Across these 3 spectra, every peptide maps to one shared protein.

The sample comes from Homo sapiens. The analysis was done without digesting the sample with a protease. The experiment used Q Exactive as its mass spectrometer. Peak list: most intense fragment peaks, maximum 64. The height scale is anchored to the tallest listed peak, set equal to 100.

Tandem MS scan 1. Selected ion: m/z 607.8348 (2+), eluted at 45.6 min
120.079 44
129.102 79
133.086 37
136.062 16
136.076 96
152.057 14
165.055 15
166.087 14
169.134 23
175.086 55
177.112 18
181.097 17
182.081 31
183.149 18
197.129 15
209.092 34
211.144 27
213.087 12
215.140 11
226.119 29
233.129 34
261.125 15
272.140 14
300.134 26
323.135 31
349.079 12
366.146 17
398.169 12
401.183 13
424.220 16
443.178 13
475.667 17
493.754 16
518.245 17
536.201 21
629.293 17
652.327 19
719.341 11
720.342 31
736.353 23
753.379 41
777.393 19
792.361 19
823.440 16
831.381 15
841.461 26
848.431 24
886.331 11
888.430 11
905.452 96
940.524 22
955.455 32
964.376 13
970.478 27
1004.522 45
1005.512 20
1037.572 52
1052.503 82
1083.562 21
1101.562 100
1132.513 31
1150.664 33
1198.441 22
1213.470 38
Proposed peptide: LPVQDRNLM(ox)L
Certainty: 98%
Identified fragments:
120.079 44 unknown
129.102 79 unknown
133.086 37 unknown
136.062 16 unknown
136.076 96 unknown
152.057 14 unknown
165.055 15 unknown
166.087 14 unknown
169.134 23 unknown
175.086 55 unknown
177.112 18 unknown
181.097 17 unknown
182.081 31 unknown
183.149 18 a2
197.129 15 unknown
209.092 34 unknown
211.144 27 b2
213.087 12 unknown
215.140 11 y2-CH4SO
226.119 29 unknown
233.129 34 unknown
261.125 15 y2-H2O
272.140 14 unknown
300.134 26 unknown
323.135 31 unknown
349.079 12 unknown
366.146 17 unknown
398.169 12 unknown
401.183 13 unknown
424.220 16 unknown
443.178 13 unknown
475.667 17 unknown
493.754 16 y8-H2O++
518.245 17 unknown
536.201 21 unknown
629.293 17 unknown
652.327 19 unknown
719.341 11 unknown
720.342 31 unknown
736.353 23 unknown
753.379 41 unknown
777.393 19 y6
792.361 19 unknown
823.440 16 b7
831.381 15 unknown
841.461 26 unknown
848.431 24 unknown
886.331 11 unknown
888.430 11 y7-NH3
905.452 96 y7
940.524 22 y8-CH4SO
955.455 32 unknown
964.376 13 unknown
970.478 27 unknown
1004.522 45 y8
1005.512 20 unknown
1037.572 52 y9-CH4SO
1052.503 82 unknown
1083.562 21 b9
1101.562 100 unknown
1132.513 31 unknown
1150.664 33 unknown
1198.441 22 unknown
1213.470 38 unknown

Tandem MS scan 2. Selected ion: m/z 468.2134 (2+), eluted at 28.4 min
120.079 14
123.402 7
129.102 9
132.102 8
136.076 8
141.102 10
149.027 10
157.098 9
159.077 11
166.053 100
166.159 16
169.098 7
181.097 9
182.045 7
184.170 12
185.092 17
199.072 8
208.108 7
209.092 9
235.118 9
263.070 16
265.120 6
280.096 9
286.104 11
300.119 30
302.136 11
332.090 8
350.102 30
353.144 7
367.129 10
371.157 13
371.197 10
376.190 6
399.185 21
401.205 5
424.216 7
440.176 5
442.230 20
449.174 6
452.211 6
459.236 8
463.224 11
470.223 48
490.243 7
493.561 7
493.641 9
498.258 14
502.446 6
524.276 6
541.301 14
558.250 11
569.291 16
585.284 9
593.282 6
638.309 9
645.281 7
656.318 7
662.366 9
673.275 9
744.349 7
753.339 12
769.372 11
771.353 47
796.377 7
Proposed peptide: APSDVVSNM(ox)
Certainty: 99%
Identified fragments:
120.079 14 unknown
123.402 7 unknown
129.102 9 unknown
132.102 8 unknown
136.076 8 unknown
141.102 10 a2
149.027 10 unknown
157.098 9 unknown
159.077 11 unknown
166.053 100 y1
166.159 16 unknown
169.098 7 b2
181.097 9 unknown
182.045 7 unknown
184.170 12 unknown
185.092 17 unknown
199.072 8 unknown
208.108 7 unknown
209.092 9 unknown
235.118 9 unknown
263.070 16 y2-NH3
265.120 6 unknown
280.096 9 y2
286.104 11 unknown
300.119 30 PSD internal
302.136 11 SDV internal
332.090 8 unknown
350.102 30 y3-NH3
353.144 7 b4-H2O
367.129 10 y3
371.157 13 b4
371.197 10 unknown
376.190 6 unknown
399.185 21 PSDV internal
401.205 5 SDVV internal
424.216 7 unknown
440.176 5 unknown
442.230 20 a5
449.174 6 y4-NH3
452.211 6 b5-H2O
459.236 8 unknown
463.224 11 unknown
470.223 48 b5
490.243 7 unknown
493.561 7 unknown
493.641 9 unknown
498.258 14 PSDVV internal
502.446 6 unknown
524.276 6 unknown
541.301 14 a6
558.250 11 unknown
569.291 16 b6
585.284 9 PSDVVS internal
593.282 6 unknown
638.309 9 b7-H2O
645.281 7 unknown
656.318 7 b7
662.366 9 unknown
673.275 9 unknown
744.349 7 unknown
753.339 12 b8-NH3
769.372 11 unknown
771.353 47 unknown
796.377 7 unknown

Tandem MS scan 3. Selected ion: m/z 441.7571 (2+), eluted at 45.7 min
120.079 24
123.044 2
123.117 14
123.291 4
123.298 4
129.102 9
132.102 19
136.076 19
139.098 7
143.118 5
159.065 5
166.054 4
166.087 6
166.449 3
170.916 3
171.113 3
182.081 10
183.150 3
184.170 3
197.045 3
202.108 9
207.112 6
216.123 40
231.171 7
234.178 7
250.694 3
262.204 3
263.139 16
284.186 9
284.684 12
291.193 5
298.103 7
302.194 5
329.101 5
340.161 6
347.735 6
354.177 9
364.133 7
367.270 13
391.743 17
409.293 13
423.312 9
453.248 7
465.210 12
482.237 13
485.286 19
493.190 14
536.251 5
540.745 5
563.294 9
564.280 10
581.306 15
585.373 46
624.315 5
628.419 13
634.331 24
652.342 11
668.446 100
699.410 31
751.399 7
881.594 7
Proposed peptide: QPAGQVAVL
Certainty: 99%
Identified fragments:
120.079 24 unknown
123.044 2 unknown
123.117 14 unknown
123.291 4 unknown
123.298 4 unknown
129.102 9 unknown
132.102 19 y1
136.076 19 unknown
139.098 7 unknown
143.118 5 unknown
159.065 5 unknown
166.054 4 unknown
166.087 6 unknown
166.449 3 unknown
170.916 3 unknown
171.113 3 unknown
182.081 10 unknown
183.150 3 unknown
184.170 3 unknown
197.045 3 unknown
202.108 9 unknown
207.112 6 unknown
216.123 40 unknown
231.171 7 y2
234.178 7 unknown
250.694 3 unknown
262.204 3 unknown
263.139 16 unknown
284.186 9 unknown
284.684 12 unknown
291.193 5 unknown
298.103 7 unknown
302.194 5 unknown
329.101 5 unknown
340.161 6 unknown
347.735 6 unknown
354.177 9 b4
364.133 7 unknown
367.270 13 unknown
391.743 17 unknown
409.293 13 unknown
423.312 9 unknown
453.248 7 unknown
465.210 12 b5-NH3
482.237 13 b5
485.286 19 unknown
493.190 14 unknown
536.251 5 unknown
540.745 5 unknown
563.294 9 b6-H2O
564.280 10 b6-NH3
581.306 15 b6
585.373 46 unknown
624.315 5 unknown
628.419 13 unknown
634.331 24 b7-H2O
652.342 11 b7
668.446 100 unknown
699.410 31 unknown
751.399 7 unknown
881.594 7 unknown

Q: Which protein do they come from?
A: Histone-lysine N-methyltransferase 2A (KMT2A, Q03164).